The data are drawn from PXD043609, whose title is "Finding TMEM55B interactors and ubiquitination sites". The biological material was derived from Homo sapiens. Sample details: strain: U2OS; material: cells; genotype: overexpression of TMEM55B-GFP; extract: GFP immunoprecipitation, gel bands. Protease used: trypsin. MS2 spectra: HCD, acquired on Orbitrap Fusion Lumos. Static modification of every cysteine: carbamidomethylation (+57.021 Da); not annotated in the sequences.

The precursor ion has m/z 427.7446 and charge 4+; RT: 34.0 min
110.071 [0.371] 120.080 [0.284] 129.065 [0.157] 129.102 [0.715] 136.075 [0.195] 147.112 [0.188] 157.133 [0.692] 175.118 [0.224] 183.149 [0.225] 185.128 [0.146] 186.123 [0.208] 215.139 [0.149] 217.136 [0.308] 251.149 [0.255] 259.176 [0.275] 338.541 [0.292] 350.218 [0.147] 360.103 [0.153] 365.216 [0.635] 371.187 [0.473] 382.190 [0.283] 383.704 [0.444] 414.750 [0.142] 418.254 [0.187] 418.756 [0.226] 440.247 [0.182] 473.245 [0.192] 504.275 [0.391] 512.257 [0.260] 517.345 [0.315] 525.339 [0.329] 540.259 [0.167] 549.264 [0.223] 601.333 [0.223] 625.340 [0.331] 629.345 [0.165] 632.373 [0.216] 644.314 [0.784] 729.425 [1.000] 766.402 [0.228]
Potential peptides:
1. MLHVVDGKVPDTLRK: 0.99
PTMs: none
Intensity explained: 41%
Backbone bonds with an ion: 7 of 14
Protein: Ubiquitin carboxyl-terminal hydrolase 32 (USP32, Q8NFA0)
Organism: Homo sapiens
Neutral mass: 1706.949 Da
Residues the ladder does not order: M1-H3, V4-D6, G7-K8, T12-R14
Peaks accounted for:
110.071 [0.371][Imm-H] 120.080 [0.284][n/a] 129.065 [0.157][n/a] 129.102 [0.715][y1-H2O] 136.075 [0.195][n/a] 147.112 [0.188][y1] 157.133 [0.692][n/a] 175.118 [0.224][n/a] 183.149 [0.225][n/a] 185.128 [0.146][n/a] 186.123 [0.208][n/a] 215.139 [0.149][n/a] 217.136 [0.308][a2] 251.149 [0.255][n/a] 259.176 [0.275][y4^2+] 338.541 [0.292][y9^3+] 350.218 [0.147][int. LHV] 360.103 [0.153][n/a] 365.216 [0.635][y6^2+] 371.187 [0.473][n/a] 382.190 [0.283][b3] 383.704 [0.444][n/a] 414.750 [0.142][y7^2+] 418.254 [0.187][n/a] 418.756 [0.226][n/a] 440.247 [0.182][int. KVPD] 473.245 [0.192][n/a] 504.275 [0.391][n/a] 512.257 [0.260][n/a] 517.345 [0.315][y4] 525.339 [0.329][n/a] 540.259 [0.167][n/a] 549.264 [0.223][n/a] 601.333 [0.223][n/a] 625.340 [0.331][n/a] 629.345 [0.165][n/a] 632.373 [0.216][y5] 644.314 [0.784][n/a] 729.425 [1.000][y6] 766.402 [0.228][n/a]